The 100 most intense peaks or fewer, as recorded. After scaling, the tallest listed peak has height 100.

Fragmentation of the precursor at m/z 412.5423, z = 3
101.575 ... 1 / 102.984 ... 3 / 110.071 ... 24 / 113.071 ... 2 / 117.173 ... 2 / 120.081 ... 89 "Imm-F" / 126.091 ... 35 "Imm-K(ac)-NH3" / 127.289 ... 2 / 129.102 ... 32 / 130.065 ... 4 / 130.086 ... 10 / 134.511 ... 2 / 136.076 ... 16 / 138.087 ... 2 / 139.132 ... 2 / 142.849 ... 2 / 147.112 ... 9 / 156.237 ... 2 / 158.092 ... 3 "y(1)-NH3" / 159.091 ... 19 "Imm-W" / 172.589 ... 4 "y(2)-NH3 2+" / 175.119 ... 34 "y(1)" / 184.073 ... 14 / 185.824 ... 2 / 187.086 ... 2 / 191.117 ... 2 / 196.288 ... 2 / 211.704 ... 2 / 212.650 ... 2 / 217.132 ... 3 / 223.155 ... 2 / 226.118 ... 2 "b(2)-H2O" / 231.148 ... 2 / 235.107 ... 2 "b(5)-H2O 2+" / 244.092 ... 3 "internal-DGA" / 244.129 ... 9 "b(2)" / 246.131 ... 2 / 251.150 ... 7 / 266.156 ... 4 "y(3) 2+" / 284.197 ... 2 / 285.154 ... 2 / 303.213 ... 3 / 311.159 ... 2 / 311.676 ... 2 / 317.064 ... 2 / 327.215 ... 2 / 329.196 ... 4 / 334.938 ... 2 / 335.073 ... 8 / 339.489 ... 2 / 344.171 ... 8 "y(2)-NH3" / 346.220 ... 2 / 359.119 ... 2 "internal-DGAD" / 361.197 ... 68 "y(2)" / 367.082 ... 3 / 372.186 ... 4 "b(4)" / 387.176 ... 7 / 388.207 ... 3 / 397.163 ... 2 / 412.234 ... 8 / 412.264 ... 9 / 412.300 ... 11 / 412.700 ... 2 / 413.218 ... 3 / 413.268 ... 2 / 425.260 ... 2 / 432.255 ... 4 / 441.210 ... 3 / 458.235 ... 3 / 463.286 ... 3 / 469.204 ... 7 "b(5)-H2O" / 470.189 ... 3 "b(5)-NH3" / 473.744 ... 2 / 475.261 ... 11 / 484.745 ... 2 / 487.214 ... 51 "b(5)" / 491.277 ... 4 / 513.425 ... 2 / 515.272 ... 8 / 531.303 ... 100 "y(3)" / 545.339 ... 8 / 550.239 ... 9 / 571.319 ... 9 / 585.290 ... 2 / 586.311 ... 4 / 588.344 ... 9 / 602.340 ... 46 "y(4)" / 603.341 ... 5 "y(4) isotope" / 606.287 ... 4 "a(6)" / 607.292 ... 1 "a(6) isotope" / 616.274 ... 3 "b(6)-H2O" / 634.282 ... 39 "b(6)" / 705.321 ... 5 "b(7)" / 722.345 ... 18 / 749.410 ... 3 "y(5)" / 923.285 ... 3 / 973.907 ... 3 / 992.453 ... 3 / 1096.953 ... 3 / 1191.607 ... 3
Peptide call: KDGADFAK[Acetyl]WR
Assignment confidence: 99%
Modifications: acetylation on K8 | Molecular formula: C56H82N16O16 | Theoretical neutral mass: 1234.6095 Da | Mass error: -3.6 ppm | Matched intensity: 61% | Cleavages seen: 7 of 9 | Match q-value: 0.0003

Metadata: Source species: Mus musculus. The sample: genotype: PABPN1 knockdown (shRNA); extract: acetyl-lysine peptide enrichment. The sample was digested using trypsin. Instrument of acquisition: Q Exactive.